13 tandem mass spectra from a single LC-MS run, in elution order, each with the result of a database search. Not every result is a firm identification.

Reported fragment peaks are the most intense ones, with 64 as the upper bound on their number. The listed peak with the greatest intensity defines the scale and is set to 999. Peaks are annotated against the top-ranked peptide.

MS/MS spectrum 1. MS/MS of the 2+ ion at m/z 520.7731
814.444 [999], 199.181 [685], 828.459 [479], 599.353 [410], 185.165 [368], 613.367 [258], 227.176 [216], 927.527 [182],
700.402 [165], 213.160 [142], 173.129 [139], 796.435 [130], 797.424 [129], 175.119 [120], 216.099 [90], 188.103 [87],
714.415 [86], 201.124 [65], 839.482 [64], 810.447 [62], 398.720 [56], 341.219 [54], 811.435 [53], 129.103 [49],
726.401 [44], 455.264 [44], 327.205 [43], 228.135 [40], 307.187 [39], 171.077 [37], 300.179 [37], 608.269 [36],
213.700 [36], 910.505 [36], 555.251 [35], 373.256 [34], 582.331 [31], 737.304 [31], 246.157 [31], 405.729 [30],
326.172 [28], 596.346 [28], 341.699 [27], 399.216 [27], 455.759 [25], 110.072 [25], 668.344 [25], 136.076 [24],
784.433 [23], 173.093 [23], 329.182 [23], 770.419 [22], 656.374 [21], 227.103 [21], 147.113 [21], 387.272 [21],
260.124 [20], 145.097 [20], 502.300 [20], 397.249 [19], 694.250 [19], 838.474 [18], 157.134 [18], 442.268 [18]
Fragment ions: none made
Proposed sequence: not identified
Neutral mass: 1039.532 Da

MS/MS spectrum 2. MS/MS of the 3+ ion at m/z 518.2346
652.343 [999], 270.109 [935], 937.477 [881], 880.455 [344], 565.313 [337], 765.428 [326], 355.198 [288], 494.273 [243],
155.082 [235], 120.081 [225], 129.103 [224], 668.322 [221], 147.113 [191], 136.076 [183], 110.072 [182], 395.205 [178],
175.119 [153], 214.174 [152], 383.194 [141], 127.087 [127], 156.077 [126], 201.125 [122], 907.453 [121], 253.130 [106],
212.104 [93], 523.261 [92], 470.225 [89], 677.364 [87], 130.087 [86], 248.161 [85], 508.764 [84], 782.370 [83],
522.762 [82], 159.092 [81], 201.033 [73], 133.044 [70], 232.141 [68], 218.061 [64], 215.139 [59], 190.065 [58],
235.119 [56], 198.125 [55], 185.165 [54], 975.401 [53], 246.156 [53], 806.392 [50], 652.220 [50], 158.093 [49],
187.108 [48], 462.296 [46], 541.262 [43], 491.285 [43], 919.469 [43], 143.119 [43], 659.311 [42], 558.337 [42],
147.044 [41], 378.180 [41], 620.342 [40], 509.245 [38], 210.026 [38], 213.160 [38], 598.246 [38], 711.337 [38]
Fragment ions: 147.113 [y1], 248.161 [y2], 462.296 [y4], 907.453 [y8], 522.762 [y9^2], 668.322 [y12^2], 218.061 [b2], 129.103 [y1-H2O], 130.087 [y1-NH3], 659.311 [y12-H2O^2], 190.065 [a2], 110.072 [Imm-H], 120.081 [Imm-F], 133.044 [Imm-C(cam)], 523.261 [y9^2 M+1]
Proposed sequence: GC(+57.02)SGFHGDC(+57.02)LTLTK
Probability correct: 90%
Modifications: carbamidomethylation on C2 and carbamidomethylation on C9
Chemical formula: C64H101N19O22S2
Theoretical neutral mass: 1551.6810 Da
Bond coverage: 6 of 13
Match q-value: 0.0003
Neutral mass: 1551.682 Da

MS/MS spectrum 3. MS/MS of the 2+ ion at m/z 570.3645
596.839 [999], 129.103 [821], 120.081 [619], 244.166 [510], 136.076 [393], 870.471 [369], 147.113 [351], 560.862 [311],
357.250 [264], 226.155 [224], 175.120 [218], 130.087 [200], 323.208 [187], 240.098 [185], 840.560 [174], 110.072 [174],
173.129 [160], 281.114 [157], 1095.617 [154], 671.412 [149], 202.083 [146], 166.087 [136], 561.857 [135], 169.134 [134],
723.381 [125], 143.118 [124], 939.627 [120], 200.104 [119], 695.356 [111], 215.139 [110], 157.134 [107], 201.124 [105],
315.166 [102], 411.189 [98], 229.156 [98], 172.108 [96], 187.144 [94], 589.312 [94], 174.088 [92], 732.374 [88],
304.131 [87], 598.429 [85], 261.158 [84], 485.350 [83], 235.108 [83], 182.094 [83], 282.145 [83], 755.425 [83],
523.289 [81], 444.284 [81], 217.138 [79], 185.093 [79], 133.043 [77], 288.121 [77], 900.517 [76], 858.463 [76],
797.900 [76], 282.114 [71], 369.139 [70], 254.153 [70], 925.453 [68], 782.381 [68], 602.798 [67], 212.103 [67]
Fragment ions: 147.113 [y1], 357.250 [y3], 485.350 [y4], 598.429 [y5], 840.560 [y7], 939.627 [y8], 200.104 [b2], 129.103 [y1-H2O], 130.087 [y1-NH3], 182.094 [b2-H2O], 282.145 [b3-NH3], 411.189 [b4-NH3], 523.289 [b5-H2O], 172.108 [a2], 560.862 [prec-H2O^2]
Proposed sequence: QAVELLKPIK selected as M+1
Probability correct: 95%
Modifications: none
Chemical formula: C53H95N13O14
Theoretical neutral mass: 1137.7121 Da
Bond coverage: 6 of 9
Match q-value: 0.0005
Neutral mass: 1138.714 Da (M+1 peak)

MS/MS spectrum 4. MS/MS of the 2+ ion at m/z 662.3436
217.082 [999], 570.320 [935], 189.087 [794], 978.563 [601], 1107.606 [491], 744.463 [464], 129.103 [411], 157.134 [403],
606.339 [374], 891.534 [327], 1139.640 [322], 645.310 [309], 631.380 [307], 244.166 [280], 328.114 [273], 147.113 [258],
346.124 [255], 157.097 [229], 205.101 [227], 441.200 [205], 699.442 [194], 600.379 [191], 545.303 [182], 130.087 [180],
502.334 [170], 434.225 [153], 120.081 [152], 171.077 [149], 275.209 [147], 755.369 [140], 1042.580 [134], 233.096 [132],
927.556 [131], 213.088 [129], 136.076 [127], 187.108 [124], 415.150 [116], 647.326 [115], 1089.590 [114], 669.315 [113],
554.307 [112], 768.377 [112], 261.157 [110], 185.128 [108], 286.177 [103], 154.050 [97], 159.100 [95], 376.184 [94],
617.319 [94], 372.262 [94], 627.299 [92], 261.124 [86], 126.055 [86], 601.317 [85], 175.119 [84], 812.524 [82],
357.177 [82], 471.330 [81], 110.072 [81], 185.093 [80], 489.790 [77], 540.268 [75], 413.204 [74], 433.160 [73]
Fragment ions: 147.113 [y1], 275.209 [y2], 502.334 [y4], 631.380 [y5], 744.463 [y6], 891.534 [y7], 978.563 [y8], 489.790 [y8^2], 1107.606 [y9], 554.307 [y9^2], 217.082 [b2], 346.124 [b3], 433.160 [b4], 129.103 [y1-H2O], 130.087 [y1-NH3], 1089.590 [y9-H2O], 545.303 [y9-H2O^2], 328.114 [b3-H2O], 415.150 [b4-H2O], 189.087 [a2], 357.177 [IEN internal], 120.081 [Imm-F]
Proposed sequence: SEESFIENLKK
Probability correct: 99%
Modifications: none
Chemical formula: C58H94N14O21
Theoretical neutral mass: 1322.6718 Da
Bond coverage: 8 of 10
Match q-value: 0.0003
Neutral mass: 1322.673 Da

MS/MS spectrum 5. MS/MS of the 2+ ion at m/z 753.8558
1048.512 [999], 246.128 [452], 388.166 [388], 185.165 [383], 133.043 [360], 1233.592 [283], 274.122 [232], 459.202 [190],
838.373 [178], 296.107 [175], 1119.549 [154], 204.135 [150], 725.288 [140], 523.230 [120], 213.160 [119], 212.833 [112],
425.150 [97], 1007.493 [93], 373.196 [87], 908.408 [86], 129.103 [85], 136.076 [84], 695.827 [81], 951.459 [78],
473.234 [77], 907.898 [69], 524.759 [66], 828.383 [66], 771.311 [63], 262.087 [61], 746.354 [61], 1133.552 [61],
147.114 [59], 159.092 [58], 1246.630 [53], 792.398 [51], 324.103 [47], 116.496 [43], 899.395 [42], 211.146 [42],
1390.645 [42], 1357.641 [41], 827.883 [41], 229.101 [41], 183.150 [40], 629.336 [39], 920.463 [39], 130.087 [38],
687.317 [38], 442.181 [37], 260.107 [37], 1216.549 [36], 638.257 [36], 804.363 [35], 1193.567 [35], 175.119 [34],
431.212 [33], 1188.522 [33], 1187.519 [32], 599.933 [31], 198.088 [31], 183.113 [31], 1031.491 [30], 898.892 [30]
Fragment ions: 175.119 [y1], 523.230 [y4], 638.257 [y5], 725.288 [y6], 838.373 [y7], 951.459 [y8], 1048.512 [y9], 524.759 [y9^2], 1119.549 [y10], 1233.592 [y11], 274.122 [b2], 388.166 [b3], 459.202 [b4], 1031.491 [y9-NH3], 442.181 [b4-NH3], 133.043 [a1], 246.128 [a2], 183.150 [PI-CO internal], 211.146 [PI internal], 262.087 [TC(+57.02) internal]
Proposed sequence: C(+57.02)LNAPILSDSTC(+57.02)R
Probability correct: 99%
Modifications: carbamidomethylation on C1 and carbamidomethylation on C12
Chemical formula: C60H103N19O22S2
Theoretical neutral mass: 1505.6966 Da
Bond coverage: 9 of 12
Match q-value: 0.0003
Neutral mass: 1505.697 Da

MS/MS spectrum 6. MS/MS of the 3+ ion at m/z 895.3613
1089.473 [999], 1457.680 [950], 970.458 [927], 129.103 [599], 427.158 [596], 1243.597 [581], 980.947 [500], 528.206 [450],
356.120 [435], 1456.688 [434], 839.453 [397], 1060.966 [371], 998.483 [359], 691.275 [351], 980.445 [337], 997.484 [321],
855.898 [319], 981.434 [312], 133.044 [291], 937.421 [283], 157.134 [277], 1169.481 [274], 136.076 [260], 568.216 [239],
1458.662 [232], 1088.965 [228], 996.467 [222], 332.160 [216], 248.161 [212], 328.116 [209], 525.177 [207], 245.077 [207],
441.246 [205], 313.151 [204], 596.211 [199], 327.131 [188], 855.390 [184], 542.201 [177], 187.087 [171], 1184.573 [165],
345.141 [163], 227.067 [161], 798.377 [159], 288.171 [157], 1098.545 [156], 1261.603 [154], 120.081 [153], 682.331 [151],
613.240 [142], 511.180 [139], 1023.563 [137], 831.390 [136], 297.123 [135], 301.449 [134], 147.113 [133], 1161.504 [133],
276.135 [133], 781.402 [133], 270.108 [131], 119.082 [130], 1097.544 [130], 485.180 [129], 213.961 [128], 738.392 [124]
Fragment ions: 147.113 [y1], 248.161 [y2], 970.458 [y8], 1098.545 [y9], 1261.603 [y10], 798.377 [y13^2], 855.898 [y14^2], 937.421 [y15^2], 980.947 [y16^2], 1060.966 [y17^2], 1089.473 [y18^2], 1169.481 [y19^2], 245.077 [b2], 129.103 [y1-H2O], 855.390 [y7-H2O], 1243.597 [y10-H2O], 227.067 [b2-H2O], 328.116 [b3-H2O], 120.081 [Imm-F], 133.044 [Imm-C(cam)], 136.076 [Imm-Y]
Proposed sequence: EDTC(+57.02)GC(+57.02)SYN(+0.98)GNYYKPGEEFYTK selected as M+1
Probability correct: 90%
Modifications: carbamidomethylation on C4, carbamidomethylation on C6 and deamidation on N9
Chemical formula: C116H159N27O43S2
Theoretical neutral mass: 2682.0526 Da
Bond coverage: 13 of 21
Neutral mass: 2683.062 Da (M+1 peak)

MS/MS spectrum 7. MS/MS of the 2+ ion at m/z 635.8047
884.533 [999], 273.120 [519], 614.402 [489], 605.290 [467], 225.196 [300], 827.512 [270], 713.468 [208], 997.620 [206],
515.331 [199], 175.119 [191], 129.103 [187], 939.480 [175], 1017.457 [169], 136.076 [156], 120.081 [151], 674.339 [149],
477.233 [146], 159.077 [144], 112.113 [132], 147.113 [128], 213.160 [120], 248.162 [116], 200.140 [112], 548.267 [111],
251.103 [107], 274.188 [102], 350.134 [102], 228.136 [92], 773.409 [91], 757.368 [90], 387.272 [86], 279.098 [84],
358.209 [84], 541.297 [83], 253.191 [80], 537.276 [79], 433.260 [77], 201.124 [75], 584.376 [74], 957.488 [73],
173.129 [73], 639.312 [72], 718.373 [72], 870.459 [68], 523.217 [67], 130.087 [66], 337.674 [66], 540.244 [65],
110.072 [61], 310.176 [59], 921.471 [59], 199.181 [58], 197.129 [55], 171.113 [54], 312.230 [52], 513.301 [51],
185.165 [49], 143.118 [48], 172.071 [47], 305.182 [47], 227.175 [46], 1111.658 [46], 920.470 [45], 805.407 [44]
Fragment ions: 175.119 [y1], 537.276 [y4], 674.339 [y5], 337.674 [y5^2], 773.409 [y6], 920.470 [y7], 279.098 [b2], 350.134 [b3], 251.103 [a2], 110.072 [Imm-H], 120.081 [Imm-F], 136.076 [Imm-Y], 921.471 [y7 M+1]
Proposed sequence: DYAFVHFSQR selected as M+1
Probability correct: 85%
Other candidates: something unlisted - 15%
Modifications: none
Chemical formula: C59H80N16O16
Theoretical neutral mass: 1268.5938 Da
Bond coverage: 6 of 9
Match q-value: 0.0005
Neutral mass: 1269.595 Da (M+1 peak)

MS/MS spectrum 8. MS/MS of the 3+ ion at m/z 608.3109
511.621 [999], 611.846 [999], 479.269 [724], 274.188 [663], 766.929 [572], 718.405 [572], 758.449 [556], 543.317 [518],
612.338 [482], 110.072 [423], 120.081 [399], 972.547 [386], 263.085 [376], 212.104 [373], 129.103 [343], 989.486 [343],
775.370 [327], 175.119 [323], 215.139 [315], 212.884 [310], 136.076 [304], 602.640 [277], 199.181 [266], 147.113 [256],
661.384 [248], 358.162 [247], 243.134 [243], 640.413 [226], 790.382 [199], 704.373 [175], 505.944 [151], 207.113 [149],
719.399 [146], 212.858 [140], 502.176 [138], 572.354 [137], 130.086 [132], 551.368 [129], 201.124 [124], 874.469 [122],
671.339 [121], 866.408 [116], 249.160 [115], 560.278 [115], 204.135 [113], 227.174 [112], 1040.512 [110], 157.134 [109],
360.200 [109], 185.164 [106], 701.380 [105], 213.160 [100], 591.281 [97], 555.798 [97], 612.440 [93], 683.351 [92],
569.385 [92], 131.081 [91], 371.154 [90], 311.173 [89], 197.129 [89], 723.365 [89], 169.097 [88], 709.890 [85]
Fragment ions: 175.119 [y1], 274.188 [y2], 704.373 [y6], 479.269 [y8^2], 543.317 [y9^2], 611.846 [y10^2], 661.384 [y11^2], 718.405 [y12^2], 766.929 [y13^2], 511.621 [y13^3], 502.176 [b4], 866.408 [b7], 560.278 [b9^2], 775.370 [b13^2], 709.890 [y12-NH3^2], 263.085 [a2], 602.640 [prec-NH3^3], 212.104 [PN internal], 311.173 [PNV internal], 110.072 [Imm-H], 120.081 [Imm-F]
Proposed sequence: C(+39.99)FPNVHKPRPFGEVR
Probability correct: 75%
Other candidates: something unlisted - 25%
Neutral mass: 1821.911 Da

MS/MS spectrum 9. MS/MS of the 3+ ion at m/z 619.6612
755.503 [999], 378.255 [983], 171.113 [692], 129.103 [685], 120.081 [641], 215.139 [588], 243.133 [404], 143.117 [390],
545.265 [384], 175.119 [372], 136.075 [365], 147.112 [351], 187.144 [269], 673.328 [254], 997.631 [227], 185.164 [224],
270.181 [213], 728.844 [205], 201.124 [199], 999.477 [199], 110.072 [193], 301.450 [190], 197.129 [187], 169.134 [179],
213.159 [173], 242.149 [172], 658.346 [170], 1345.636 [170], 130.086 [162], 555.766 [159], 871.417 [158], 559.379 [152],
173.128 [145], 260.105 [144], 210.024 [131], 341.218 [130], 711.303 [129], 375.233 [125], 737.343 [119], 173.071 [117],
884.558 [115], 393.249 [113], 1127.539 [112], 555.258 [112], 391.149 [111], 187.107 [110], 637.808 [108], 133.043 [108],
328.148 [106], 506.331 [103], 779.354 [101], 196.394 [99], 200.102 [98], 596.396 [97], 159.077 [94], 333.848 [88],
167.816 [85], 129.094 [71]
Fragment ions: 175.119 [y1], 375.233 [y3], 871.417 [y7], 999.477 [y8], 1127.539 [y9], 637.808 [y10^2], 1345.636 [y11], 673.328 [y11^2], 737.343 [y12^2], 171.113 [b2], 270.181 [b3], 555.766 [y9-NH3^2], 728.844 [y12-NH3^2], 143.117 [a2], 341.218 [VLQ internal], 110.072 [Imm-H], 120.081 [Imm-F]
Proposed sequence: AVVLQAFQQETEHTVR selected as M+1
Probability correct: 99%
Modifications: none
Chemical formula: C81H130N24O26
Theoretical neutral mass: 1854.9588 Da
Bond coverage: 10 of 15
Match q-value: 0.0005
Neutral mass: 1855.962 Da (M+1 peak)

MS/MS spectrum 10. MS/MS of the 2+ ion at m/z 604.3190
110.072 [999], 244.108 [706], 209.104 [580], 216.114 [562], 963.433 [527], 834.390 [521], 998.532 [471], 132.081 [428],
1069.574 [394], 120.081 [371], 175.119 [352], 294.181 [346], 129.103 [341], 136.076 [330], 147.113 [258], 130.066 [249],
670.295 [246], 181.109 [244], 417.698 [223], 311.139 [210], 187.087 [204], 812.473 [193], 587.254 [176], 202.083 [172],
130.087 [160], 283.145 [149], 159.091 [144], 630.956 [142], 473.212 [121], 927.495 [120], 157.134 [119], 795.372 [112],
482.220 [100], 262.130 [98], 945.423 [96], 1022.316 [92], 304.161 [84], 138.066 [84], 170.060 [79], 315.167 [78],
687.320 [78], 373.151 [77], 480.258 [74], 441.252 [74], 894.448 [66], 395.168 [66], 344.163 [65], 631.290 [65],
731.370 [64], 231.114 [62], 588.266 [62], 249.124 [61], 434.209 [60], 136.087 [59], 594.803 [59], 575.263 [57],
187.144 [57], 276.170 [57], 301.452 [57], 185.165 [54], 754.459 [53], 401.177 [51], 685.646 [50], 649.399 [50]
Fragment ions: 175.119 [y1], 649.399 [y5], 812.473 [y6], 927.495 [y7], 998.532 [y8], 1069.574 [y9], 209.104 [b2], 395.168 [b4], 262.130 [b3-H2O], 181.109 [a2], 110.072 [Imm-H], 120.081 [Imm-F], 136.076 [Imm-Y]
Proposed sequence: HAADYFTLLR selected as M+1
Probability correct: 99%
Modifications: none
Chemical formula: C56H83N15O15
Theoretical neutral mass: 1205.6193 Da
Bond coverage: 6 of 9
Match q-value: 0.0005
Neutral mass: 1206.623 Da (M+1 peak)

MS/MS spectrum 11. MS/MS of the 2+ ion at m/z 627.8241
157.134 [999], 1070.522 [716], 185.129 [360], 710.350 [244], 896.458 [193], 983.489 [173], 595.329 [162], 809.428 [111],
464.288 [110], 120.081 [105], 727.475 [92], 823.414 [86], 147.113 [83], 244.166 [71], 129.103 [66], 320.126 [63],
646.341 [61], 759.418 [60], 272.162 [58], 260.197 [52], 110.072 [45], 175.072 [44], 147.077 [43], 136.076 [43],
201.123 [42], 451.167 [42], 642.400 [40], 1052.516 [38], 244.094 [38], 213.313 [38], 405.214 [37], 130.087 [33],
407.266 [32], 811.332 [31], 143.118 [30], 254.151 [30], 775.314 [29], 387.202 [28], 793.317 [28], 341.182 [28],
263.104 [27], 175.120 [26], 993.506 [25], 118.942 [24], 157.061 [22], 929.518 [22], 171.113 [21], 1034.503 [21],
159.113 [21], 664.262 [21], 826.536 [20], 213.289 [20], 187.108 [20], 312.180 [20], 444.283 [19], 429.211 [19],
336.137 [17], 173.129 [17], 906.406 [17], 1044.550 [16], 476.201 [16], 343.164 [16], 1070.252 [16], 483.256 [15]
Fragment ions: 147.113 [y1], 260.197 [y2], 407.266 [y3], 464.288 [y4], 595.329 [y5], 710.350 [y6], 809.428 [y7], 405.214 [y7^2], 896.458 [y8], 983.489 [y9], 1070.522 [y10], 185.129 [b2], 272.162 [b3], 129.103 [y1-H2O], 130.087 [y1-NH3], 1052.516 [y10-H2O], 254.151 [b3-H2O], 341.182 [b4-H2O], 157.134 [a2], 244.166 [a3], 147.077 [SS-CO internal], 157.061 [SS-H2O internal], 159.113 [SV-CO internal], 173.129 [IS-CO internal], 175.072 [SS internal], 187.108 [SV internal], 201.123 [IS internal], 336.137 [MGF internal], 451.167 [DMGF internal], 120.081 [Imm-F]
Proposed sequence: AISSSVDMGFIK
Probability correct: 99%
Modifications: none
Chemical formula: C55H91N13O18S
Theoretical neutral mass: 1253.6326 Da
Bond coverage: 10 of 11
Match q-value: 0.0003
Neutral mass: 1253.634 Da

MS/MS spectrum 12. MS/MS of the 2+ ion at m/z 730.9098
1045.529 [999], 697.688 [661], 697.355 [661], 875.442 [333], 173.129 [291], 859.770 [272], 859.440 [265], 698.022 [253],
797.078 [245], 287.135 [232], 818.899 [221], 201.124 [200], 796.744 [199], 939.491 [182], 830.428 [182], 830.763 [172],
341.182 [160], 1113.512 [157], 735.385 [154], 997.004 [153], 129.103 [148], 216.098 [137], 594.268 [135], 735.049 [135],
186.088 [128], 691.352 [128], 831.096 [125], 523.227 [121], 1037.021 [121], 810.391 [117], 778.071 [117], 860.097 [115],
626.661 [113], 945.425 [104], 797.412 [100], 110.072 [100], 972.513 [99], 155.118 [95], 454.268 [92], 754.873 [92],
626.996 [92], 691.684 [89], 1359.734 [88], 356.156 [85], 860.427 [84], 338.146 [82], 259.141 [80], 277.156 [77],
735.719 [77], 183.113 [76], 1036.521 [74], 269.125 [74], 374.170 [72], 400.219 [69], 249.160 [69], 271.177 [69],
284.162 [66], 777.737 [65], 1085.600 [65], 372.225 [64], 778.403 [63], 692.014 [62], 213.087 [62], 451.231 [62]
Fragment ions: 859.440 [y8], 972.513 [y9], 1085.600 [y10], 277.156 [b2], 259.141 [b2-H2O], 249.160 [a2]
Proposed sequence: YIVILD(+57.02)PAVSTGR
Probability correct: 35%
Other candidates: something unlisted - 65%
Neutral mass: 1459.805 Da

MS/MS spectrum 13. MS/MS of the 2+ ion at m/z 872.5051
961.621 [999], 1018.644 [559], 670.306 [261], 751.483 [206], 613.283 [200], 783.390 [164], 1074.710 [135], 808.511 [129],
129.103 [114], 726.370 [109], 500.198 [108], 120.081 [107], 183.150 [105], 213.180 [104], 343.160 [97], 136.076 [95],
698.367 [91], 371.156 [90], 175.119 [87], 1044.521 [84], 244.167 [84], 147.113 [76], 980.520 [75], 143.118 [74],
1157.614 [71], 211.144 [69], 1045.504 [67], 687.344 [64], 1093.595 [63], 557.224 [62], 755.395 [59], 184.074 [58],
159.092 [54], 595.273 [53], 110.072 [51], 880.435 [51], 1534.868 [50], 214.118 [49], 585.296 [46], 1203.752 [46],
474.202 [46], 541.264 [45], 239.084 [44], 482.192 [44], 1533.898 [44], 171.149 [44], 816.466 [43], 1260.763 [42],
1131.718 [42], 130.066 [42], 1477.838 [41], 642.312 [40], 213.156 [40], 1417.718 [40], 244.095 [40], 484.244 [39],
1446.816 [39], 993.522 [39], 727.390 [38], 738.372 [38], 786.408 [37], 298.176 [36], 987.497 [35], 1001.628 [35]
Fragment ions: none made
Proposed sequence: no confident match
Neutral mass: 1742.996 Da

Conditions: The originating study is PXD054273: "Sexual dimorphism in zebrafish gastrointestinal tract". Sampled organism(s): Danio rerio. Sample details: material: gastrointestinal tract. Protein cleavage by trypsin. Acquired on Q Exactive HF with HCD.